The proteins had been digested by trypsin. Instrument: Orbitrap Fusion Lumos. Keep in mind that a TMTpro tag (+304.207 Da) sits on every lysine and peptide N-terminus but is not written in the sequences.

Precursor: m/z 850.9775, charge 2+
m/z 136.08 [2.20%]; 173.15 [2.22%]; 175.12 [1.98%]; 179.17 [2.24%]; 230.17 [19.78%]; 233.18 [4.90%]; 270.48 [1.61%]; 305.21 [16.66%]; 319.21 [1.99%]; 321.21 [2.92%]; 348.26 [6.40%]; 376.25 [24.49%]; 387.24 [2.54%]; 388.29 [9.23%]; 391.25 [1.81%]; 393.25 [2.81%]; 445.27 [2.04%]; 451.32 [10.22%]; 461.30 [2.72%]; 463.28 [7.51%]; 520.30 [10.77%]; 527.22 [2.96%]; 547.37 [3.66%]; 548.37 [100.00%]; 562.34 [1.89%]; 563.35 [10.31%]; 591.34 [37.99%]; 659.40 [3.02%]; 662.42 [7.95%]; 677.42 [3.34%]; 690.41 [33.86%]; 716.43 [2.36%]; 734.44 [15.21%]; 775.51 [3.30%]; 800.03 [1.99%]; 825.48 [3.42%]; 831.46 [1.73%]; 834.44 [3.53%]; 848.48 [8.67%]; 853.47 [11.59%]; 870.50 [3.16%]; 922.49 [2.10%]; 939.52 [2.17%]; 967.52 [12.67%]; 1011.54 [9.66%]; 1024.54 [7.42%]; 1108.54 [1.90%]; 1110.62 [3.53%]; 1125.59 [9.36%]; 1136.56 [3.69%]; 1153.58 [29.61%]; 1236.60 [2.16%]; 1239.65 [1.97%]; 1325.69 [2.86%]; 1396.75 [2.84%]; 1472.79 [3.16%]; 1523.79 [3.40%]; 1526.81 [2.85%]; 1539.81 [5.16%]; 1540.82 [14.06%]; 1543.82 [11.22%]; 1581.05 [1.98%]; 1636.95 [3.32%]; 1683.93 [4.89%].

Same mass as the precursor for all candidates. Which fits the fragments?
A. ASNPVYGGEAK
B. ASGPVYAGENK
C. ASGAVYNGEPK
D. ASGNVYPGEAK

C.

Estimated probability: 99%
What each peak is:
Imm-Y: 136.08
tag ion: 305.21
a1: 348.26
b1: 376.25
b2-H2O: 445.27
y1: 451.32
b2: 463.28
b3: 520.30
y2: 548.37
a4: 563.35
b4: 591.34
y3-H2O: 659.40
a5: 662.42
y3: 677.42
b5: 690.41
y4-H2O: 716.43
y4: 734.44
a6: 825.48
y5-NH3: 831.46
y5: 848.48
b6: 853.47
a7: 939.52
b7: 967.52
y6: 1011.54
b8: 1024.54
y7: 1110.62
a9: 1125.59
b9-NH3: 1136.56
b9: 1153.58
y10: 1325.69